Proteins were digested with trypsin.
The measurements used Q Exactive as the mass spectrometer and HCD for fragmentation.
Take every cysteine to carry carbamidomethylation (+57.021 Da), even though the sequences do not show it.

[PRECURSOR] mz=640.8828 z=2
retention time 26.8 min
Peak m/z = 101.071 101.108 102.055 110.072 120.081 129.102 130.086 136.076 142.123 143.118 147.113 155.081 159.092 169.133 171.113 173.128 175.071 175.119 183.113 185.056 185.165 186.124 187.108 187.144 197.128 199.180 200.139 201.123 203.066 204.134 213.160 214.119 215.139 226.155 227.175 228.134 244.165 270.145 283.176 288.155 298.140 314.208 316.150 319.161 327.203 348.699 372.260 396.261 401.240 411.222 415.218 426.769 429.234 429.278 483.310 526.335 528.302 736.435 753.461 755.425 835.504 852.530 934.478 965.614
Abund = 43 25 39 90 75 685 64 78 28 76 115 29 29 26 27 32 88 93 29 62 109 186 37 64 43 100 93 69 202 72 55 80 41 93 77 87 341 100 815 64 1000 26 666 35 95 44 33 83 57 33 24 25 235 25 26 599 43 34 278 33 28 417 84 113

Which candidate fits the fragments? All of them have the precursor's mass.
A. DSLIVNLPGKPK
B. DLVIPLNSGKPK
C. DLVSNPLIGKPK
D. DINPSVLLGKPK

A.

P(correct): 99%
Assignments: {"101.108": "imm K", "129.102": "y1-H2O", "130.086": "y1-NH3", "147.113": "y1", "155.081": "internal-PG", "173.128": "internal-SL-CO", "175.071": "a2", "183.113": "internal-SL-H2O", "185.056": "b2-H2O", "185.165": "internal-IV-CO", "186.124": "internal-GK", "199.180": "internal-LI-CO", "200.139": "internal-NL-CO", "201.123": "internal-SL", "203.066": "b2", "213.160": "internal-IV", "214.119": "internal-VN", "226.155": "y2-H2O", "227.175": "internal-LI", "228.134": "internal-NL", "244.165": "y2", "283.176": "internal-PGK", "288.155": "a3", "298.140": "b3-H2O", "314.208": "internal-SLI", "316.150": "b3", "327.203": "internal-IVN", "372.260": "y3", "396.261": "internal-LPGK", "401.240": "a4", "411.222": "b4-H2O", "426.769": "y8++", "429.234": "b4", "429.278": "y4", "483.310": "y9++", "526.335": "y5", "528.302": "b5", "736.435": "y7-NH3", "753.461": "y7", "755.425": "b7", "835.504": "y8-NH3", "852.530": "y8", "965.614": "y9"}